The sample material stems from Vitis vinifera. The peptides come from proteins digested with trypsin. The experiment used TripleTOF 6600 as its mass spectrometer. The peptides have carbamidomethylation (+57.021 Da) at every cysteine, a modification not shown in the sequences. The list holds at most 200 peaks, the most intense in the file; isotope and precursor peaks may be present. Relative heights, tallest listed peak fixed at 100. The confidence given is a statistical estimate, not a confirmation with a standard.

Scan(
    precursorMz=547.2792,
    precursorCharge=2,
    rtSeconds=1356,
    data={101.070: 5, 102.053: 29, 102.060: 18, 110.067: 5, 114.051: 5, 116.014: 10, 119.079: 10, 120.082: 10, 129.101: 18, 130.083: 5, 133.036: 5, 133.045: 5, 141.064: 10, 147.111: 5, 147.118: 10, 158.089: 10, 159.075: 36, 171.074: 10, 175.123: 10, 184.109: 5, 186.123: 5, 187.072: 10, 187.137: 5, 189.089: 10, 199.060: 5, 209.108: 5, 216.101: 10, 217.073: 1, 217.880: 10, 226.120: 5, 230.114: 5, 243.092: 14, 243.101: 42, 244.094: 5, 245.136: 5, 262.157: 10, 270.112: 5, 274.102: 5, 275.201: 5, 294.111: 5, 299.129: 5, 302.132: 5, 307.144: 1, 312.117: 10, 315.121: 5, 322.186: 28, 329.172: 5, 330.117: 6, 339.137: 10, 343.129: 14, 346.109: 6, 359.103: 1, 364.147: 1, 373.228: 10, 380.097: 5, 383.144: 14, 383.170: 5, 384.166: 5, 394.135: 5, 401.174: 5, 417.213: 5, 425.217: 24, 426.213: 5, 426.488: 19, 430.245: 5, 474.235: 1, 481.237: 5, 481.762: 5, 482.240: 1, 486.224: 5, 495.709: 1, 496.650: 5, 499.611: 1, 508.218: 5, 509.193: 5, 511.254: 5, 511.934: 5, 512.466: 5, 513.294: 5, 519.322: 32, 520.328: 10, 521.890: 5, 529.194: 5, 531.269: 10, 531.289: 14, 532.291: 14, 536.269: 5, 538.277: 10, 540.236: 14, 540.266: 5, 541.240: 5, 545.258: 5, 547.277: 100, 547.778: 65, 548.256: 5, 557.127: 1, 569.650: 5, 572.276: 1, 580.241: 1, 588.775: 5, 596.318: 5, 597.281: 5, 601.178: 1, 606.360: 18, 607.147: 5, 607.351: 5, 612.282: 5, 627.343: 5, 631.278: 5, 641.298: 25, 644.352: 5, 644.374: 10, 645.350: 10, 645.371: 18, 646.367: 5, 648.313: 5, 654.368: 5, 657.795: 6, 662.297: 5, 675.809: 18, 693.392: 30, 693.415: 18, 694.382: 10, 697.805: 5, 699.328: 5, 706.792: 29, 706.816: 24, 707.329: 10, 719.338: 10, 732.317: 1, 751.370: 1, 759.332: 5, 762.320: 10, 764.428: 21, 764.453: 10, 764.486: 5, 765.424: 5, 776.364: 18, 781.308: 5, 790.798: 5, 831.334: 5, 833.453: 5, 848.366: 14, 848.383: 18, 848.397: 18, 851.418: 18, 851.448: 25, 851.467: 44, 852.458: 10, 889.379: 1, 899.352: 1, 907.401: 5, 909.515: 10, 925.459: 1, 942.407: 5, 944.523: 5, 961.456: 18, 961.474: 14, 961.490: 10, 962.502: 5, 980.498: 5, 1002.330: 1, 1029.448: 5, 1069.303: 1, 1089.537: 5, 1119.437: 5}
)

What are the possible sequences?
{"[Acetyl]-AESASSPFKK": "very strong, 99%"}

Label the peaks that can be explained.
147.111 is y1 | 275.201 is y2 | 519.322 is y4 | 606.360 is y5 | 693.392 is y6 | 764.428 is y7 | 851.467 is y8 | 980.498 is y9 | 114.051 is b1 | 243.101 is b2 | 330.117 is b3 | 401.174 is b4 | 474.235 is b9²⁺ | 129.101 is y1-H2O | 130.083 is y1-NH3 | 833.453 is y8-H2O | 417.213 is y8-H2O²⁺ | 481.762 is y9-H2O²⁺ | 312.117 is b3-H2O | 383.144 is b4-H2O | 302.132 is a3 | 538.277 is precursor-H2O²⁺ | 547.277 is precursor²⁺ | 373.228 is int(PFK) | 102.053 is Imm-E | 120.082 is Imm-F | 520.328 is y4 13C | 547.778 is precursor²⁺ 13C | 765.424 is y7 13C | 852.458 is y8 13C

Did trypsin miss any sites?
Yes: after K9 (1 in all).

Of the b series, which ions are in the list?
b1, b2, b3, b4 and b9.

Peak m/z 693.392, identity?
At m/z 693.392 the ion is y6, which denotes the last 6 residues (SSPFKK), charge 1+.

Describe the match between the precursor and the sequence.
The m/z calculates to 547.2798, so the error is -1.2 ppm.